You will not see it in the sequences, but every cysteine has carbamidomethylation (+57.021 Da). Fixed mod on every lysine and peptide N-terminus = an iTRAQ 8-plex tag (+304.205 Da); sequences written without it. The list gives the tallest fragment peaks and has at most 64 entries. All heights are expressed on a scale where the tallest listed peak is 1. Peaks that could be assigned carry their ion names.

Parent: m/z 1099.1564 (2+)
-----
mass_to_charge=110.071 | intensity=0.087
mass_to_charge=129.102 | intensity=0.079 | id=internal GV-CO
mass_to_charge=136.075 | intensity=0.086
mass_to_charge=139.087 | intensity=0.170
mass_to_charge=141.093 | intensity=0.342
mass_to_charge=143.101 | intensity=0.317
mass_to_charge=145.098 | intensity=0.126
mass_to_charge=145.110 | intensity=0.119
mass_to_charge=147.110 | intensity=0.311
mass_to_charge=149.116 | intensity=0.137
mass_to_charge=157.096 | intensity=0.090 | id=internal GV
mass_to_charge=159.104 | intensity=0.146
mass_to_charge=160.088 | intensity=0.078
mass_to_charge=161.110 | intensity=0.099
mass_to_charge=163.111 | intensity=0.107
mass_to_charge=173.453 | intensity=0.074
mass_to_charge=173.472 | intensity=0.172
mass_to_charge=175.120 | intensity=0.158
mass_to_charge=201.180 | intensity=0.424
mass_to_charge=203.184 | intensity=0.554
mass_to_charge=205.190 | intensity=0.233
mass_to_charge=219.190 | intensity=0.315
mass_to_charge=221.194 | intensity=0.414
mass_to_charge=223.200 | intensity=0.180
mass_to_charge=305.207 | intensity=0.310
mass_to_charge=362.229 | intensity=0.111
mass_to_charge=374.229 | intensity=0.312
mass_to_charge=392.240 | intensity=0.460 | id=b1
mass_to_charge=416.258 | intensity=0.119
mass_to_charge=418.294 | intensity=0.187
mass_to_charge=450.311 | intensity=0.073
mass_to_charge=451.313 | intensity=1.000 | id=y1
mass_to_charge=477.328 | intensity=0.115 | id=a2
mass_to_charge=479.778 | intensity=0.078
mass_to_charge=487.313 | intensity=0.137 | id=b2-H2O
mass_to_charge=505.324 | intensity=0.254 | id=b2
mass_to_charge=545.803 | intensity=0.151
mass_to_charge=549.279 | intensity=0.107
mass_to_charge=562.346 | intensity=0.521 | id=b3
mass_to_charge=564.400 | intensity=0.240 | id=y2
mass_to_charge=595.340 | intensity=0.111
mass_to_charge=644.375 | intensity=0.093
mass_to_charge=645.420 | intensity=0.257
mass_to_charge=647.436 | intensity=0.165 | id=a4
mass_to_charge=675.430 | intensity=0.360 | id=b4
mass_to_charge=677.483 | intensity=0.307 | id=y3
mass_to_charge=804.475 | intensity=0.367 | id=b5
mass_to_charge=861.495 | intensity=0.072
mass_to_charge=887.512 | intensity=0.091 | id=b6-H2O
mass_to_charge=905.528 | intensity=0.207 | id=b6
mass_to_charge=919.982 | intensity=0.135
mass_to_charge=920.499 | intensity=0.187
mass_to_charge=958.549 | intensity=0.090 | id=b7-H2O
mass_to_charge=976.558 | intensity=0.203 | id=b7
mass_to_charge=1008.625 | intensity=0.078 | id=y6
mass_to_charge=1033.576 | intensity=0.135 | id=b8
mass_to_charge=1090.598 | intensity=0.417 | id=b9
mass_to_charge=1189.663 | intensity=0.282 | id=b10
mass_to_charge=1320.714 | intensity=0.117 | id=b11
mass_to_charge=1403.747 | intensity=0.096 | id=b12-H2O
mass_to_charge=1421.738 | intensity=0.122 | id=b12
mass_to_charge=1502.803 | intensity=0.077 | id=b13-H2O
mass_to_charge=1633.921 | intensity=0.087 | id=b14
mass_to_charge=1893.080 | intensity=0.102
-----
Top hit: SLGIETAGGVMTVLIK
Reliability: 75%
Close rivals: SLGLETAGGVMTVLIK (prob. 20%)
Mass alone cannot separate the I and L versions.
Measured neutral mass: 2196.298 Da

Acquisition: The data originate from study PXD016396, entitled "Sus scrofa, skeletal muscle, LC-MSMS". The sample was sourced from Sus scrofa domesticus. Sample conditions: run type: fraction series; strain: Duroc x Landrace x Large White crossbred; material: longissimus dorsi skeletal muscle; multiplexed diets: control (1.31% lysine), lysine deficiency (0.83% lysine), lysine rescue, pooled reference; fraction: 10. Digested with trypsin. Acquisition details: instrument Orbitrap Fusion, fragmentation HCD.